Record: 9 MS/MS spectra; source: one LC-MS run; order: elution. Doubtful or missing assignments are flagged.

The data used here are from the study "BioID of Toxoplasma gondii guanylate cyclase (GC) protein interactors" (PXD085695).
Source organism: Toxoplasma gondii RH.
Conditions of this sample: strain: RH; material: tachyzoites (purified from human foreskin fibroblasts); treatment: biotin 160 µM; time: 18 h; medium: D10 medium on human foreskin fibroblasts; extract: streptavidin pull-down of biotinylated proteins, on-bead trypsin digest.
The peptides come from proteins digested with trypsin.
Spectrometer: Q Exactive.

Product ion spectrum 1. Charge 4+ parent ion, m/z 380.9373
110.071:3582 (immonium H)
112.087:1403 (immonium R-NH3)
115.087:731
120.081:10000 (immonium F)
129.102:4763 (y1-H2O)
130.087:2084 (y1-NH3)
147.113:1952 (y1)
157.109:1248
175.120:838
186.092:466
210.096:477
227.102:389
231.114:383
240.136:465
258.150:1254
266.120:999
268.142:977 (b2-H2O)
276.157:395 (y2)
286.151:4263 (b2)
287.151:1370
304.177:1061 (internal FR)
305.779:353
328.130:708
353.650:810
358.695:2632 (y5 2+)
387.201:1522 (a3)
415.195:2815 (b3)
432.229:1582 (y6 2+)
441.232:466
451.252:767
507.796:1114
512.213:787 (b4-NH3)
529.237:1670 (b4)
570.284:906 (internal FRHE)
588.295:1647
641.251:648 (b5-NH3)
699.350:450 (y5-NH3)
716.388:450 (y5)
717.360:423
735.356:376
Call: REENEFFRHEK [firm]

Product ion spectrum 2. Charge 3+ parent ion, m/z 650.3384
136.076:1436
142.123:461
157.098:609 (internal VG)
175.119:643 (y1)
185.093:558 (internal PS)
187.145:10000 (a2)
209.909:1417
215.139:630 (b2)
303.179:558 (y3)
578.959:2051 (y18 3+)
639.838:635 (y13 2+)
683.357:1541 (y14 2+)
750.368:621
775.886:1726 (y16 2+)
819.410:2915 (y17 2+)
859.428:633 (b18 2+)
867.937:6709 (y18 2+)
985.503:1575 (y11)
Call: TIPSNASHRPVGATAGEAGR [good]

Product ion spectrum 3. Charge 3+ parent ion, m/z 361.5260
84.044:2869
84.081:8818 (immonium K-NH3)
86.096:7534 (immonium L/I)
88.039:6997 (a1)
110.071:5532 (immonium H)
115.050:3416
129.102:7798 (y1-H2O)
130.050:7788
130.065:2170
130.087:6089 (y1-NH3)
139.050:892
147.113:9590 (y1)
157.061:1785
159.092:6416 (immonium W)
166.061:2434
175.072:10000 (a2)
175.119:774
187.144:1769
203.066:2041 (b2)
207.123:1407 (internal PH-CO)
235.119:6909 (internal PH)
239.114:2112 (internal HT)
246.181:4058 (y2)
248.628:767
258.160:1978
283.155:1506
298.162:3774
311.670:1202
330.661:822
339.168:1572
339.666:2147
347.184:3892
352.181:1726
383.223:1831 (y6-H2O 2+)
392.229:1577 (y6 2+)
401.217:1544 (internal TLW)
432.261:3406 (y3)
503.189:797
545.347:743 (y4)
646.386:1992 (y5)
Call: DSPHTLWVK [firm]

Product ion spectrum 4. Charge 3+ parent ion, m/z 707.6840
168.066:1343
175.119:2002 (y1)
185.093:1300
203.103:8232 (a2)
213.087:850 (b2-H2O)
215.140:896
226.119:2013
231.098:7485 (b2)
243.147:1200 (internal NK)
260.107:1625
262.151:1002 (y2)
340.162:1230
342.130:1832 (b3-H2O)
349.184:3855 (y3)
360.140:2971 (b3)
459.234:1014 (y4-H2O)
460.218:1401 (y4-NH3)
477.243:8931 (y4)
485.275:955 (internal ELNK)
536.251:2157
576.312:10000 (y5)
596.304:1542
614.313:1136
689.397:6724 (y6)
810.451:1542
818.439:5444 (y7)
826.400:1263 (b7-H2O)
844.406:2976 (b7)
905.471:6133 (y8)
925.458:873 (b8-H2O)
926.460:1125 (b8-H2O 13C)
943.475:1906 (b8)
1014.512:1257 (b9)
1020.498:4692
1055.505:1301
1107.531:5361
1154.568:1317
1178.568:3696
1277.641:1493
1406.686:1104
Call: TEELNKEVASNSELVQSSR picked at isotope +1 [good]

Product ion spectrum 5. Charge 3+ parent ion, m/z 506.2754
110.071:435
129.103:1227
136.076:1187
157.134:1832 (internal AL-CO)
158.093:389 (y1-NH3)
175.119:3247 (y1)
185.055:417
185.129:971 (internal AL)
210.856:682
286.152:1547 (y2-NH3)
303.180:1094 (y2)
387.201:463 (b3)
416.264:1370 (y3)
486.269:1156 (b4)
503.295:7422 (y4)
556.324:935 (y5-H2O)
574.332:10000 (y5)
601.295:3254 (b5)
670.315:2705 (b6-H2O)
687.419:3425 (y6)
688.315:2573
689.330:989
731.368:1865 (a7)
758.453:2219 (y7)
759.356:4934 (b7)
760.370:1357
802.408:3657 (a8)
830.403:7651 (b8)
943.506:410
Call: RTEVDSAALASLQR [firm]

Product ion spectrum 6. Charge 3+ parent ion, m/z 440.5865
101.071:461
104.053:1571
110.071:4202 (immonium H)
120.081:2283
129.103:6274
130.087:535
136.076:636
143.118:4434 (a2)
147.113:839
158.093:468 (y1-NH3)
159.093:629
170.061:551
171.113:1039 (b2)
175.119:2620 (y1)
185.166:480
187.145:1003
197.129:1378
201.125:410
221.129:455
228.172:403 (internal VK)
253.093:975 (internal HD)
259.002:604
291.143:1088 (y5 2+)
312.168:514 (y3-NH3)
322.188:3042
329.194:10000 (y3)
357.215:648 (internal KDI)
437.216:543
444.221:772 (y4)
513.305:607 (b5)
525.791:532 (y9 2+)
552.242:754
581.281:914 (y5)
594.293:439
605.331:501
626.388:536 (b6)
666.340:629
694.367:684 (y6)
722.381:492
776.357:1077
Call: GLVKDILHDPGR [fair]; or GIVKDIIHDPGR [speculative]

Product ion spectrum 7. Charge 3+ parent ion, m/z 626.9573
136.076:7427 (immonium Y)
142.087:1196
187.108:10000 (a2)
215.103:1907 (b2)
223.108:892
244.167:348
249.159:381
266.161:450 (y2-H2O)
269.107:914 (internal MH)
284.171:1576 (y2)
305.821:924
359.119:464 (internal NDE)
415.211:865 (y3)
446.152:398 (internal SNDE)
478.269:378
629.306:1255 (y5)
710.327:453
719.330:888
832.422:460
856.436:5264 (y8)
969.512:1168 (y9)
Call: DVYSSNDEIGGIDVMHK [good]

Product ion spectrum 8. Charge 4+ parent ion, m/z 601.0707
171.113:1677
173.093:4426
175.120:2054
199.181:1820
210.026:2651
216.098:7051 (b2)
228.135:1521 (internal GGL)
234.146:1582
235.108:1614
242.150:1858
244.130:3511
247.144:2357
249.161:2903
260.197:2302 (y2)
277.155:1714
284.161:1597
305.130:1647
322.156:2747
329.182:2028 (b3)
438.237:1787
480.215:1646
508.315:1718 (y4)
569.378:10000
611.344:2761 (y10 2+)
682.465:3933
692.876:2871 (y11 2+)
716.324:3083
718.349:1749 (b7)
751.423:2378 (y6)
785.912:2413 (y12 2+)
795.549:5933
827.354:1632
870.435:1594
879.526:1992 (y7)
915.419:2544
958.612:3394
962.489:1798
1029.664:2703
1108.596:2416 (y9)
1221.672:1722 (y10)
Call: TNIQFGGLWYLNDKKDTFLK [firm]

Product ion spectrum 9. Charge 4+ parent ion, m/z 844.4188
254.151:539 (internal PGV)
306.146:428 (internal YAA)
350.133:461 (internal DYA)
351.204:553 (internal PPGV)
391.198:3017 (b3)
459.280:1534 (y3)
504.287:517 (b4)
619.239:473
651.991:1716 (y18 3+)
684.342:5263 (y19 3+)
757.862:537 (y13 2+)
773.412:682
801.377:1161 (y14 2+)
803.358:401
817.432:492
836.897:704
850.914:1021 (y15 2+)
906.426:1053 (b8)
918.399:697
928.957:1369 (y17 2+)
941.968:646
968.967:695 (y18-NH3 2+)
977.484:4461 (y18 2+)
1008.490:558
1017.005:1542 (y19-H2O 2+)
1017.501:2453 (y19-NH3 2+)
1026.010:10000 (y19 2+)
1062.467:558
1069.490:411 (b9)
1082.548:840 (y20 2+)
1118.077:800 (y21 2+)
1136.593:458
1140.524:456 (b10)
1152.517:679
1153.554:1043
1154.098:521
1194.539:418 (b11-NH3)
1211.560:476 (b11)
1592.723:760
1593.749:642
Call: NLYLSAEDYAALPPGVVSGHFEEAVNGDQRR [good]